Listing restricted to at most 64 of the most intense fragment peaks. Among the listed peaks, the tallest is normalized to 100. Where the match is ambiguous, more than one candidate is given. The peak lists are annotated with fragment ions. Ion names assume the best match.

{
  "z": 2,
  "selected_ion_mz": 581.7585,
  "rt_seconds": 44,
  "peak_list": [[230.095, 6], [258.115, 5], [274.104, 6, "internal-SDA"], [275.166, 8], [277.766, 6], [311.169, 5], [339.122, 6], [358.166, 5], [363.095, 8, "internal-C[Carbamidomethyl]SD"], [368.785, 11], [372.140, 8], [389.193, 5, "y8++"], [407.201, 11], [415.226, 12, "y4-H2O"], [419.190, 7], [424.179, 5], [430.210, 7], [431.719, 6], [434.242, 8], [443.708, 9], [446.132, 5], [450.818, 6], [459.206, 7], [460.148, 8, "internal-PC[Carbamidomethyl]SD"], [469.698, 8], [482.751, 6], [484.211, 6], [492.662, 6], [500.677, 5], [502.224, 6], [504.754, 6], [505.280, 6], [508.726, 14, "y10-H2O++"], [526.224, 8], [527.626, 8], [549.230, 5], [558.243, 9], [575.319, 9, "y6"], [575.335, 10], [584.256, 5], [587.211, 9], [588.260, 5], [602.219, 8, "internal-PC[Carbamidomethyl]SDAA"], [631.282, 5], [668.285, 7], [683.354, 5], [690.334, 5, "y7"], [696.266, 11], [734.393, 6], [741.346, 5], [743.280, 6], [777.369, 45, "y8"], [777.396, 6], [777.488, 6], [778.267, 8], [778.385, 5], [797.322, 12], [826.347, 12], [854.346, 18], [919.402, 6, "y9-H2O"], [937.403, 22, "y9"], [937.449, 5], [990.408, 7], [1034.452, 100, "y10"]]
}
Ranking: {"GAPC[Carbamidomethyl]SDAAGTQK": 0.90}
PTMs: carbamidomethylation on C4
Theoretical neutral mass: 1161.5084 Da
Error: -5.1 ppm
Intensity explained: 41%
Bonds covered: 5 of 11
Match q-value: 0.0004

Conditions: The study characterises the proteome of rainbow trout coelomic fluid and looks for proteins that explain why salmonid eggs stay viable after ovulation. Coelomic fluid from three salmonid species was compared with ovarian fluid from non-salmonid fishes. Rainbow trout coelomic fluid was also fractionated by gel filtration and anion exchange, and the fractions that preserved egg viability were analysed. Protease: trypsin. The instrument in this experiment was timsTOF Pro.